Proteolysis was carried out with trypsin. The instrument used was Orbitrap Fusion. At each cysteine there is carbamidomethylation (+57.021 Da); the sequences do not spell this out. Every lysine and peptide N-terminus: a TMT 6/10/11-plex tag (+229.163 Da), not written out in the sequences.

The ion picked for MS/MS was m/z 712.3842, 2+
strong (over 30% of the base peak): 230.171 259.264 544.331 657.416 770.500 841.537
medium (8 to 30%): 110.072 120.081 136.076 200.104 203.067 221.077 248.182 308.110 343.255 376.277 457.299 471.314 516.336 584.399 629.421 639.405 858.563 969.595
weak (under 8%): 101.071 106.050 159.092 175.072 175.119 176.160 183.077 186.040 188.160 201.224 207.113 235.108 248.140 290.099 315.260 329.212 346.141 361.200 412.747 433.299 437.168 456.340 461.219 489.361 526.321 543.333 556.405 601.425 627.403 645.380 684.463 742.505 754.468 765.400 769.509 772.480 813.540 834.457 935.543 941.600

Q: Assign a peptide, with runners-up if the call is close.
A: INSLIAQFSN[+0.9840]S
Match probability: 99%
Competing matches: n/a

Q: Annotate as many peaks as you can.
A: Imm-Q (101.07), y1 (106.05), Imm-F (120.08), int. AQ (200.10), y2-18 (203.07), int. FS-28 (207.11), y2 (221.08), tag ion (230.17), int. FS (235.11), y3-18 (290.10), y3 (308.11), a1 (315.26), b1 (343.26), y4-18 (437.17), b2 (457.30), a3 (516.34), b3-18 (526.32), b3 (544.33), a4 (629.42), b4-18 (639.41), b4 (657.42), a5 (742.51), b5 (770.50), a6 (813.54), b6 (841.54), a7 (941.60), b7 (969.60)

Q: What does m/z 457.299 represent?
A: mz=457.299; ion=b2; description=the first 2 residues (IN), charge 1+